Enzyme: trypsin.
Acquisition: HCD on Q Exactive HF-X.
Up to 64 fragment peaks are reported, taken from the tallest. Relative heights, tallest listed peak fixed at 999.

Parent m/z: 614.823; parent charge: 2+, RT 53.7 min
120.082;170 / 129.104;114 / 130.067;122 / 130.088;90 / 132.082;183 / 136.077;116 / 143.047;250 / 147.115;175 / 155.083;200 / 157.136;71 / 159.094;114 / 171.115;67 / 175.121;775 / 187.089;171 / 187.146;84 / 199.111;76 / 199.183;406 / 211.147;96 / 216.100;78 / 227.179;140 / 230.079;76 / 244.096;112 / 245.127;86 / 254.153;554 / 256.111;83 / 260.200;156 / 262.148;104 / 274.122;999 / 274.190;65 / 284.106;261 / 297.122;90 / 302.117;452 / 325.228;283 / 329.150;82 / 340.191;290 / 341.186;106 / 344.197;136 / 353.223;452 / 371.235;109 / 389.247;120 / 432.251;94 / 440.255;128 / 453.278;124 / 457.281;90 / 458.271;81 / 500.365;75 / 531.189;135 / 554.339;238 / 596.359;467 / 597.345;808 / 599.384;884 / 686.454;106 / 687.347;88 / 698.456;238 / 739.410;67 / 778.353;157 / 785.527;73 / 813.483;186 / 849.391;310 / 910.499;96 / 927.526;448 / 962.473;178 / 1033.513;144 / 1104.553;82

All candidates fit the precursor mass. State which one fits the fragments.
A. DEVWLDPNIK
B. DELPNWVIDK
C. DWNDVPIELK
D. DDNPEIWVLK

DWNDVPIELK (C).

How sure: 0.99
Labelled peaks:
- 147.115: y1
- 260.200: y2
- 389.247: y3
- 599.384: y5
- 698.456: y6
- 813.483: y7
- 927.526: y8
- 302.117: b2
- 531.189: b4
- 129.104: y1-H2O
- 130.088: y1-NH3
- 371.235: y3-H2O
- 910.499: y8-NH3
- 284.106: b2-H2O
- 274.122: a2
- 329.150: internal-NDV
- 340.191: internal-PIE
- 453.278: internal-PIEL
- 159.094: imm(W)